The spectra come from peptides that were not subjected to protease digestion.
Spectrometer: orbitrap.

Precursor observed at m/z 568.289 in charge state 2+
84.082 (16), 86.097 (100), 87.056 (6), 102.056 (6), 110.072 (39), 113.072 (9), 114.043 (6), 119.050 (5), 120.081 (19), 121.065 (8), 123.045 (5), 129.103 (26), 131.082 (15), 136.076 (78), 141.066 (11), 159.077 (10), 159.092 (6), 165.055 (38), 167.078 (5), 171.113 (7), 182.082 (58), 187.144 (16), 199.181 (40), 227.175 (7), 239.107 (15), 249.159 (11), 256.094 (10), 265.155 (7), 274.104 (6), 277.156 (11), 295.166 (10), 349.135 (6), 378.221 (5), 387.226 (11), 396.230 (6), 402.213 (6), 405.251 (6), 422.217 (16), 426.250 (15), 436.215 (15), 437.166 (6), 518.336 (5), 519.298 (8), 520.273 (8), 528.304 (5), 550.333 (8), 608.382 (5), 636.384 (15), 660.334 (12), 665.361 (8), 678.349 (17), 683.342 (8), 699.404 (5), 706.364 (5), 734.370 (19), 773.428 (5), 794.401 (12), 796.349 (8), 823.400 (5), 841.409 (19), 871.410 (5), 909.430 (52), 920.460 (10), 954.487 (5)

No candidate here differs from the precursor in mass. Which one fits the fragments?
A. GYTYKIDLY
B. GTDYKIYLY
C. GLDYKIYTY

B (GTDYKIYLY). b and y ions that find a matching peak: 4 for A, 9 for B and 3 for C.

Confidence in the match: 99%
Annotated peaks:
ion	m/z
y1	182.08
y2	295.17
y5	699.40
b2	159.08
b3	274.10
b4	437.17
b6	678.35
b7	841.41
b8	954.49
y2-18	277.16
b2-18	141.07
b3-18	256.09
b6-18	660.33
b7-18	823.40
a2	131.08
int. YKI	405.25
int. KIYL	518.34
immonium K-17	84.08
immonium L/I	86.10
immonium Y	136.08